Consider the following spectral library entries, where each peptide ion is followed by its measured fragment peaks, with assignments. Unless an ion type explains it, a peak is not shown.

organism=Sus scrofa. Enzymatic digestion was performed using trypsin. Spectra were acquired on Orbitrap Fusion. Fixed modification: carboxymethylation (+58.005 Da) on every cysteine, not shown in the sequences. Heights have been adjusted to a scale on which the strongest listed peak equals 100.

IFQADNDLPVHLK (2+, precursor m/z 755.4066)
mass=147.113; rel=7; annotation=y(1)+
mass=200.103; rel=5; annotation=int(QA)
mass=201.123; rel=13; annotation=int(DL-CO)
mass=229.119; rel=5; annotation=int(DL)
mass=230.077; rel=12; annotation=int(DN)
mass=233.165; rel=52; annotation=a(2)+
mass=251.150; rel=6; annotation=int(HL)
mass=260.197; rel=13; annotation=y(2)+
mass=261.160; rel=23; annotation=b(2)+
mass=276.134; rel=22; annotation=int(FQ)
mass=315.131; rel=5; annotation=int(QAD)
mass=345.104; rel=34; annotation=int(DND)
mass=347.171; rel=6; annotation=int(FQA)
mass=389.219; rel=30; annotation=b(3)+
mass=397.256; rel=29; annotation=y(3)+
mass=440.214; rel=9; annotation=int(NDLP)
mass=447.271; rel=7; annotation=int(LPVH)
mass=458.188; rel=15; annotation=int(DNDL)
mass=460.255; rel=9; annotation=b(4)+
mass=496.326; rel=5; annotation=y(4)+
mass=575.283; rel=5; annotation=b(5)+
mass=593.378; rel=97; annotation=y(5)+
mass=616.327; rel=34; annotation=y(11)-H2O++
mass=616.821; rel=43; annotation=y(11)-NH3++
mass=625.330; rel=17; annotation=y(11)++
mass=690.351; rel=6; annotation=y(12)-NH3++
mass=698.865; rel=24; annotation=y(12)++
mass=706.461; rel=36; annotation=y(6)+
mass=746.892; rel=5; annotation=p-NH3++
mass=787.330; rel=6; annotation=b(7)-NH3+
mass=804.354; rel=7; annotation=b(7)+
mass=821.488; rel=20; annotation=y(7)+
mass=917.443; rel=5; annotation=b(8)+
mass=935.524; rel=33; annotation=y(8)+
mass=1033.527; rel=7; annotation=y(9)-NH3+
mass=1050.557; rel=61; annotation=y(9)+
mass=1121.594; rel=100; annotation=y(10)+
mass=1231.640; rel=5; annotation=y(11)-H2O+
mass=1249.651; rel=28; annotation=y(11)+
Probability: 99%

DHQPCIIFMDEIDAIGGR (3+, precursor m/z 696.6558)
mass=289.165; rel=42; annotation=y(3)+
mass=381.156; rel=59; annotation=b(3)+
mass=473.286; rel=56; annotation=y(5)+
mass=588.314; rel=93; annotation=y(6)+
mass=690.655; rel=42; annotation=p-H2O+++
mass=701.408; rel=67; annotation=y(7)+
mass=865.391; rel=100; annotation=b(7)+
mass=945.471; rel=100; annotation=y(9)+
mass=1012.461; rel=68; annotation=b(8)+
Probability: 99%

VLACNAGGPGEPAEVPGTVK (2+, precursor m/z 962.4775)
mass=185.164; rel=6; annotation=a(2)+
mass=213.159; rel=6; annotation=b(2)+
mass=238.117; rel=2; annotation=int(PGT-H2O)
mass=246.181; rel=3; annotation=y(2)+
mass=256.129; rel=2; annotation=int(PGT)
mass=276.063; rel=2; annotation=int(CN)
mass=284.123; rel=3; annotation=int(PGE)
mass=284.196; rel=8; annotation=b(3)+
mass=347.101; rel=5; annotation=int(ACN)
mass=347.227; rel=2; annotation=y(3)+
mass=355.197; rel=3; annotation=int(VPGT)
mass=397.205; rel=3; annotation=int(PAEV)
mass=404.252; rel=3; annotation=y(4)+
mass=418.139; rel=5; annotation=int(ACNA)
mass=445.209; rel=3; annotation=b(4)+
mass=483.293; rel=5; annotation=y(5)-H2O+
mass=501.303; rel=100; annotation=y(5)+
mass=542.227; rel=5; annotation=b(5)-NH3+
mass=559.256; rel=4; annotation=b(5)+
mass=590.815; rel=3; annotation=y(12)++
mass=600.372; rel=16; annotation=y(6)+
mass=602.297; rel=3; annotation=a(6)+
mass=613.266; rel=8; annotation=b(6)-NH3+
mass=619.323; rel=2; annotation=y(13)++
mass=630.291; rel=9; annotation=b(6)+
mass=670.287; rel=7; annotation=b(7)-NH3+
mass=687.312; rel=2; annotation=b(7)+
mass=727.308; rel=10; annotation=b(8)-NH3+
mass=729.414; rel=5; annotation=y(7)+
mass=744.331; rel=5; annotation=b(8)+
mass=879.496; rel=3; annotation=y(9)-H2O+
mass=880.391; rel=2; annotation=b(10)-H2O+
mass=881.386; rel=3; annotation=b(10)-NH3+
mass=897.505; rel=74; annotation=y(9)+
mass=953.970; rel=6; annotation=p-NH3++
mass=1009.453; rel=4; annotation=b(11)-H2O+
mass=1010.429; rel=10; annotation=b(11)-NH3+
mass=1026.544; rel=6; annotation=y(10)+
mass=1027.458; rel=17; annotation=b(11)+
mass=1083.568; rel=5; annotation=y(11)+
mass=1162.604; rel=2; annotation=y(12)-H2O+
mass=1163.609; rel=2; annotation=y(12)-NH3+
mass=1180.621; rel=45; annotation=y(12)+
mass=1237.643; rel=23; annotation=y(13)+
mass=1276.661; rel=2; annotation=y(14)-H2O+
mass=1277.658; rel=2; annotation=y(14)-H2O+ M+1
mass=1294.665; rel=44; annotation=y(14)+
mass=1324.593; rel=2; annotation=b(14)+
mass=1325.589; rel=3; annotation=b(14)+ M+1
mass=1365.701; rel=12; annotation=y(15)+
mass=1366.705; rel=13; annotation=y(15)+ M+1
mass=1405.642; rel=2; annotation=b(15)-H2O+
mass=1406.634; rel=4; annotation=b(15)-NH3+
mass=1423.642; rel=5; annotation=b(15)+
mass=1479.748; rel=5; annotation=y(16)+
mass=1480.751; rel=6; annotation=y(16)+ M+1
mass=1640.764; rel=3; annotation=y(17)+
mass=1641.780; rel=3; annotation=y(17)+ M+1
Probability: 99%

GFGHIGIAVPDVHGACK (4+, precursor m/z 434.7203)
mass=147.113; rel=28; annotation=y(1)+
mass=177.102; rel=32; annotation=a(2)+
mass=205.097; rel=3; annotation=b(2)+
mass=242.150; rel=9; annotation=int(GIA)
mass=287.126; rel=11; annotation=y(5)++
mass=295.469; rel=10; annotation=y(8)+++
mass=308.132; rel=4; annotation=y(2)+
mass=308.172; rel=8; annotation=int(GHI)
mass=312.154; rel=3; annotation=int(VPD)
mass=336.662; rel=12; annotation=y(6)++
mass=355.235; rel=9; annotation=int(IGIA)
mass=365.195; rel=6; annotation=int(GHIG)
mass=371.180; rel=4; annotation=a(4)+
mass=394.174; rel=4; annotation=y(7)++
mass=399.181; rel=4; annotation=b(4)+
mass=442.701; rel=100; annotation=y(8)++
mass=449.214; rel=5; annotation=int(PDVH)
mass=512.264; rel=5; annotation=b(5)+
mass=569.283; rel=14; annotation=b(6)+
mass=573.247; rel=23; annotation=y(5)+
mass=577.276; rel=8; annotation=int(PDVHGA)
mass=672.315; rel=23; annotation=y(6)+
mass=682.366; rel=14; annotation=b(7)+
mass=753.403; rel=32; annotation=b(8)+
mass=787.342; rel=22; annotation=y(7)+
mass=884.392; rel=45; annotation=y(8)+
Probability: 99%